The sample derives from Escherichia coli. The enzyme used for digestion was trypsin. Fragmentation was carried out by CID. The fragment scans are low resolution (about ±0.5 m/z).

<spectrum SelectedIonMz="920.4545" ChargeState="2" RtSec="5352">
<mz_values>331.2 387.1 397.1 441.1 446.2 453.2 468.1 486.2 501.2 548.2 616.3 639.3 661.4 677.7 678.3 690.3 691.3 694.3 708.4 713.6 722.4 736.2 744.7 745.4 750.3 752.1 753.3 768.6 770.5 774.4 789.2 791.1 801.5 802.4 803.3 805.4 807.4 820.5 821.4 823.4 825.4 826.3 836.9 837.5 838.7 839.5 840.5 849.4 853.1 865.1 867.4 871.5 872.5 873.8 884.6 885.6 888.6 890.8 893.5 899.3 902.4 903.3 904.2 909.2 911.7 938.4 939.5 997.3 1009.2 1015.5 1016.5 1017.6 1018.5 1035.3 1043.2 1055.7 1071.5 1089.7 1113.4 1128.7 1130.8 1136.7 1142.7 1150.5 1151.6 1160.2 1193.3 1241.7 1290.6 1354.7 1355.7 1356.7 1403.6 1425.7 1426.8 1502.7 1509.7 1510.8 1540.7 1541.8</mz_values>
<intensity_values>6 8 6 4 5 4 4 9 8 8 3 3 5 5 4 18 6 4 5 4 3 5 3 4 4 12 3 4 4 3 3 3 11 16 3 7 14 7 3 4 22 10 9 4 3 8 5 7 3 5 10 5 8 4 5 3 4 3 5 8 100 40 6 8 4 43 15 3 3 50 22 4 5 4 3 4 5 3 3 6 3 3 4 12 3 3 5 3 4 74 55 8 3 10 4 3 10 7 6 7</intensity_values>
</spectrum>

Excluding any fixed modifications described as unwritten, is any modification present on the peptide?
Modifications to report: none.

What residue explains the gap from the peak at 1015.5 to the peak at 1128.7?
The interval measures 113.2 and matches leucine or isoleucine (L/I), residue mass 113.1.

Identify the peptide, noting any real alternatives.
EAVDAPEIIPDPFDPSK
Confidence in the match: almost certain

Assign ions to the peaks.
y8	902.4
y12	1354.7
y12 isotope	1355.7
y9	1015.5
b9	938.4
y8 isotope	903.3
y9 isotope	1016.5
b8	825.4
y6	690.3
b9 isotope	939.5
b8-H2O	807.4
b11	1150.5
b14	1509.7
y13	1425.7
b8 isotope	826.3
b5	486.2
a4	387.1
y7	805.4
y14 isotope	1541.8
b14 isotope	1510.8
y15++	820.5
y10	1128.7
y3	331.2
y14	1540.7
y6 isotope	691.3
b4-H2O	397.1
y4	446.2
b7-H2O	694.3
y13 isotope	1426.8
b11 isotope	1151.6